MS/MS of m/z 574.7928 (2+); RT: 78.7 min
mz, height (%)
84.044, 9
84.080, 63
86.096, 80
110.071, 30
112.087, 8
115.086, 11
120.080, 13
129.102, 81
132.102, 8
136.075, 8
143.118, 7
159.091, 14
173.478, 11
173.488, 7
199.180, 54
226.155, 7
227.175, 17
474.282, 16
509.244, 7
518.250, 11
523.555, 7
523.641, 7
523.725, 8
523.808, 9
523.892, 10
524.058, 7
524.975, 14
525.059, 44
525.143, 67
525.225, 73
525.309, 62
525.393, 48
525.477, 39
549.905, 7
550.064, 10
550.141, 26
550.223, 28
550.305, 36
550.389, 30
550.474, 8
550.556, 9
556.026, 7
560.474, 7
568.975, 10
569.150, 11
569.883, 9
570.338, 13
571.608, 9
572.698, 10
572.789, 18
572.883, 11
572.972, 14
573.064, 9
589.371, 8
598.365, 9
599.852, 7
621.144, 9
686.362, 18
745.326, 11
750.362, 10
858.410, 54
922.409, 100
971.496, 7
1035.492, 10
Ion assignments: 132.102 y1 +L | 474.282 y3 +WR | 750.362 y5 +M[Oxidation]E | 922.409 y7 +GD | 1035.492 y8 +L | 518.250 y8^2 | 227.175 b2 +LL | 509.244 b8^2 | 686.362 y5-CH4SO | 858.410 y7-CH4SO | 971.496 y8-CH4SO | 199.180 a2 | 84.044 Imm-E-H2O | 86.096 Imm-L/I | 112.087 Imm-R-NH3 | 159.091 Imm-W
Hits:
1) LLGDM[Oxidation]EWRL - 0.99
Formula: C51H81N13O15S; Calculated monoisotopic mass: 1147.5696 Da; Share of listed intensity explained: 31%; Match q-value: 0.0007; Protein match: E3 ubiquitin-protein ligase RNF213 (RNF213, Q63HN8); Protein's organism: Homo sapiens; Order taken from the database: G3-D4, M5-E6, W7-R8

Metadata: The sample is from Homo sapiens. No protease digestion was performed before the peptides were measured. The spectra come from Orbitrap Fusion, and fragmentation was by HCD.